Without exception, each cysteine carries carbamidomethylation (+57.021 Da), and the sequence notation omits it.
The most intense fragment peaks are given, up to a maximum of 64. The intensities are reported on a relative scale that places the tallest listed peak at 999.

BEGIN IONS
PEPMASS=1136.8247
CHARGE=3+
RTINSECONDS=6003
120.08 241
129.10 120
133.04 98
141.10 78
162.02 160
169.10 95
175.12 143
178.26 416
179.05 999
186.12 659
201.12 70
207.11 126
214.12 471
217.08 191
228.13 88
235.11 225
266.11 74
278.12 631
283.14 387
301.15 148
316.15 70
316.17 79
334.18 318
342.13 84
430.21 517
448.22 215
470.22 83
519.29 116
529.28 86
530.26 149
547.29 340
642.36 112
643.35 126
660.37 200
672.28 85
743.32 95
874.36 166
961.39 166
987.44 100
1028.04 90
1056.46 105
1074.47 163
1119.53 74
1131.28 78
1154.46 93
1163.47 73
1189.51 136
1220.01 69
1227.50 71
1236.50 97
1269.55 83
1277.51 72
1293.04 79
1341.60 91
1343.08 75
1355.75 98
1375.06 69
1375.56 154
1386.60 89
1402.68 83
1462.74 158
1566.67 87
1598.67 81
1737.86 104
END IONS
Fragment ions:
imm F	120.08
imm C(cam)	133.04
y1	179.05
a2	186.12
int. SI	201.12
int. SF-28	207.11
b2	214.12
int. SE	217.08
int. SF	235.11
y2	278.12
b3-18	283.14
b3	301.15
int. SID	316.15
int. VSF-18	316.17
int. VSF	334.18
int. PDE	342.13
b4-18	430.21
b4	448.22
int. PDEK	470.22
a5	519.29
b5-18	529.28
b5-17	530.26
b5	547.29
b6-18	642.36
b6-17	643.35
b6	660.37
int. PDEKSD	672.28
y24^2	1375.06
y24^2 iso1	1375.56
b13	1402.68
Call: NVSFVLPDEKSDAMSIDEEDKDSESFSEVC, 90%
Mods: only the fixed ones; Precursor error: -0.6 ppm; Cleavages seen: 8 of 29; Stretches of unproven order: N1-V2, P7-A13, M14-E28

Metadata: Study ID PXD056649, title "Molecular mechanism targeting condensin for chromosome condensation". Species sampled: Saccharomyces cerevisiae. Recorded for this sample: material: recombinant full-length Sgo1 with condensin holo-complex; treatment: BS3 crosslinking; extract: gel band, GluC then trypsin digest. Proteins were proteolysed with trypsin. The instrument used was Orbitrap Fusion Lumos.